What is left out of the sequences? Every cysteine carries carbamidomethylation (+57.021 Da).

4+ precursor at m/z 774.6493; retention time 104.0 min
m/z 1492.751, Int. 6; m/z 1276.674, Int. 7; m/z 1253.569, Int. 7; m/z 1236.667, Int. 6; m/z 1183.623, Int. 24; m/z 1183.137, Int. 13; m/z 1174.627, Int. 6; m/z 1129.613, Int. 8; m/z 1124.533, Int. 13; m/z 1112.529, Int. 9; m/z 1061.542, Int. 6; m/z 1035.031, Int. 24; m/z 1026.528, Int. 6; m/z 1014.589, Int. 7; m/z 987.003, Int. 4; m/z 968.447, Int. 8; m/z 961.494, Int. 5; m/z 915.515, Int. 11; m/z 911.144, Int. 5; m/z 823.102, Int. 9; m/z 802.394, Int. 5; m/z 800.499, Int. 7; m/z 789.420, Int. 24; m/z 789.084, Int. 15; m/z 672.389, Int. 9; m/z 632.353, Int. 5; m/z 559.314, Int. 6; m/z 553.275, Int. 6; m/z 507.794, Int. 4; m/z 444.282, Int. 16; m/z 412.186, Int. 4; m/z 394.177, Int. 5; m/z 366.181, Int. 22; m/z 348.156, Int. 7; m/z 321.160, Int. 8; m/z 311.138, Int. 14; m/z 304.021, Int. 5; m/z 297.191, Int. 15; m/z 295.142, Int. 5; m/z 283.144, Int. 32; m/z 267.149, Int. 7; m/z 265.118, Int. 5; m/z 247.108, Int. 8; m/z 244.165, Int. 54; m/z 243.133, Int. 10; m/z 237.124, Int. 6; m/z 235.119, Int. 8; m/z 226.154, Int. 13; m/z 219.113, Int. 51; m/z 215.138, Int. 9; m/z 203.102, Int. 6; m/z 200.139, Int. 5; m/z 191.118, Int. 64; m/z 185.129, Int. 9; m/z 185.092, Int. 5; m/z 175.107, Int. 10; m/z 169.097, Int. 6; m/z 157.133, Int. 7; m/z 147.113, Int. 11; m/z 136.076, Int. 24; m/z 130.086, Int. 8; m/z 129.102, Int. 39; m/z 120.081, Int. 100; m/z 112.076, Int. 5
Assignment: AFFYTTPAKPHTLQSEFDVDKLDSLPK
Confidence: 0.99
Other contenders: none found
Precursor mass error: +0.9 ppm | Neutral mass: 3094.568 Da | Order taken from the database: A1-F2, Y4-T6, P7-K9, P10-Q14, S15-E16, D20-K21, S24-L25
Annotated peaks:
120.08	imm(F)
129.10	y1-18
130.09	y1-17
136.08	imm(Y)
147.11	y1
169.10	internal PA
175.11	internal TT-28
185.09	internal TT-18
191.12	a2
200.14	internal AK
203.10	internal TT
215.14	internal TL
219.11	b2
226.15	y2-18
235.12	internal PH
237.12	internal YT-28
244.17	y2
247.11	internal YT-18
265.12	internal YT
267.15	internal FF-28
283.14	internal FY-28
295.14	internal FF
297.19	internal PAK
311.14	internal FY
366.18	b3
394.18	internal FYT-18
412.19	internal FYT
444.28	y4
507.79	y9(2+)
559.31	y5
632.35	internal PAKPHT
672.39	y6
789.08	y21(3+)
789.42	y21(3+)+i
802.39	y14-17(2+)
915.52	y8
1014.59	y9
1026.53	y18-17(2+)
1035.03	y18(2+)
1129.61	y10
1183.14	y21(2+)
1276.67	y11
1492.75	y13

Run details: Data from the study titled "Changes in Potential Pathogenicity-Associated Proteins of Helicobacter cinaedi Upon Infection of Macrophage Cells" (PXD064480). Source species: Helicobacter cinaedi CCUG 18818 = ATCC BAA-847. Sample details: strain: ATCC BAA-847. For digestion, trypsin was used. The measurements were made on Q Exactive HF.